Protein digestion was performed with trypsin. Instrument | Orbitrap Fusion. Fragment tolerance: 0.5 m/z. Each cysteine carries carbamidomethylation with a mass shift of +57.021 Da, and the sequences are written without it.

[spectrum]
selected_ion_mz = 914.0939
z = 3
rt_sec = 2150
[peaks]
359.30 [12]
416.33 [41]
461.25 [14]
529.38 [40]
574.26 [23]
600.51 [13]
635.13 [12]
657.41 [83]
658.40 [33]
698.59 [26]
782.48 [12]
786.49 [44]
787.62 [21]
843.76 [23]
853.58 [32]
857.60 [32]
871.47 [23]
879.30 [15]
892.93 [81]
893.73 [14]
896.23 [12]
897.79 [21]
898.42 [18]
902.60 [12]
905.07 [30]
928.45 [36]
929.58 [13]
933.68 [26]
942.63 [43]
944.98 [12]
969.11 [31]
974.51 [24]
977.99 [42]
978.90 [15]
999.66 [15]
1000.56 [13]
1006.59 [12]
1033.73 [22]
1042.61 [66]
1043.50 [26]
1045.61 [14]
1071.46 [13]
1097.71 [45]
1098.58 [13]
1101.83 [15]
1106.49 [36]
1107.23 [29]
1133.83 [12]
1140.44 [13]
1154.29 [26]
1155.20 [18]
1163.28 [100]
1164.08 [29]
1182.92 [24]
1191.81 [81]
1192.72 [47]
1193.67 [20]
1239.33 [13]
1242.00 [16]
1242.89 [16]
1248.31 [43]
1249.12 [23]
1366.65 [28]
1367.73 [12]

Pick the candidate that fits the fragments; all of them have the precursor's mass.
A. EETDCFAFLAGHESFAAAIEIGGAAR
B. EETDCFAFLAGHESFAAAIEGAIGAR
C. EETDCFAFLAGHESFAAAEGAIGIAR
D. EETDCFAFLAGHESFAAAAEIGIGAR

C; EETDCFAFLAGHESFAAAEGAIGIAR.

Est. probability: 0.99
Identified fragments:
  359.30 y3
  416.33 y4
  529.38 y5
  600.51 y6
  657.41 y7
  786.49 y8
  857.60 y9
  928.45 y10
  999.66 y11
  944.98 y19 2+
  1133.83 y22 2+
  1242.00 y24 2+
  635.13 b5
  942.63 b17 2+
  977.99 b18 2+
  1042.61 b19 2+
  1106.49 b21 2+
  1163.28 b22 2+
  1191.81 b23 2+
  1248.31 b24 2+
  969.11 b18-H2O 2+
  1097.71 b21-H2O 2+
  1154.29 b22-H2O 2+
  1239.33 b24-H2O 2+
  658.40 y7 isotope
  787.62 y8 isotope
  929.58 y10 isotope